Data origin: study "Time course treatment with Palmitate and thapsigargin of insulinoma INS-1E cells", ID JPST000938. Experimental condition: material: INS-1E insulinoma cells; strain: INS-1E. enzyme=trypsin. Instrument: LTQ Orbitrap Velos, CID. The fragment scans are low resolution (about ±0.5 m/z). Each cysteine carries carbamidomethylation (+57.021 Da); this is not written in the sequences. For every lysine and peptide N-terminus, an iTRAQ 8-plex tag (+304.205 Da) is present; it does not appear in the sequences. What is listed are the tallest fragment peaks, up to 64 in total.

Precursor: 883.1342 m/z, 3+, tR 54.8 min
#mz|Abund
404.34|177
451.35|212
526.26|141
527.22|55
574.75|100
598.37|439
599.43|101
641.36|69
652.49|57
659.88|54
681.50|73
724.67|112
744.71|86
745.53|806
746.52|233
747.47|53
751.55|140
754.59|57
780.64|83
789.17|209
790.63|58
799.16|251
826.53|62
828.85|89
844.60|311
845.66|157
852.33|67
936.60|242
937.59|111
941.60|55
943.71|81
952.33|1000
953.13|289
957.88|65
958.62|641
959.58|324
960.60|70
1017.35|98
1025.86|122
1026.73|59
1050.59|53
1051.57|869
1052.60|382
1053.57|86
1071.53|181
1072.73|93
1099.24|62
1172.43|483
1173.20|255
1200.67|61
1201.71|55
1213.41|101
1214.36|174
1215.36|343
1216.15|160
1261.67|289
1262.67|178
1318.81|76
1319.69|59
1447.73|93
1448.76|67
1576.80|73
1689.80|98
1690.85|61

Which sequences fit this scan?
  VTM(ox)VNADPLGEEINVM(ox)FK - 99%

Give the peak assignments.
b1+ = 404.34; y1+ = 451.35; y2+ = 598.37; y2+ isotope = 599.43; b3+ = 652.49; b10++ = 659.88; b11++ = 724.67; y3+ = 745.53; y3+ isotope = 746.52; b4+ = 751.55; b12++ = 789.17; y11++ = 799.16; y4-H2O+ = 826.53; y4+ = 844.60; b6+ = 936.60; b6+ isotope = 937.59; y5-NH3+ = 941.60; b15++ = 952.33; y5+ = 958.62; y5+ isotope = 959.58; b16++ = 1025.86; b7+ = 1051.57; b7+ isotope = 1052.60; y6+ = 1071.53; y6+ isotope = 1072.73; b17++ = 1099.24; y7+ = 1200.67; y7+ isotope = 1201.71; b9+ = 1261.67; b9+ isotope = 1262.67; b10+ = 1318.81; b10+ isotope = 1319.69; b11+ = 1447.73; b11+ isotope = 1448.76; b12+ = 1576.80; b13+ = 1689.80; b13+ isotope = 1690.85

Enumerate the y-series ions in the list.
y1, y2, y3, y4, y5, y6, y7 and y11.